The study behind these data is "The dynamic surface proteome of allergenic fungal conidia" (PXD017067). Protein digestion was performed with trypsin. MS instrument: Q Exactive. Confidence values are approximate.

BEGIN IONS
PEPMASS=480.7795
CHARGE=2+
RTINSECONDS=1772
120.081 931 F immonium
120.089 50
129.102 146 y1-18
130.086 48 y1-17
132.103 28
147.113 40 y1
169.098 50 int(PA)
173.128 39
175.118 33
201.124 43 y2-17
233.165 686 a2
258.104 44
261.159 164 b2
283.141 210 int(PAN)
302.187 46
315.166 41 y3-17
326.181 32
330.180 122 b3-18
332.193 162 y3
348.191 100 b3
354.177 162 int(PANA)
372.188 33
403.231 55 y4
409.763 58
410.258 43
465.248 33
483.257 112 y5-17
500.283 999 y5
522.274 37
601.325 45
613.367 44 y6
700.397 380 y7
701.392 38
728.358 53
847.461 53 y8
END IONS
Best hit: LFSLPANAK, probability 0.99
Modifications: none
Chemical formula: C45H73N11O12
Mass error: +0.4 ppm
Backbone bonds with an ion: 7 of 8
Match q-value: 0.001
Source protein: Dipeptidyl-peptidase 5 (AFUA_2G09030, P0C959)
Position in protein: 365-373
Observed mass: 959.544 Da
Residues whose order the peaks leave open: N7-A8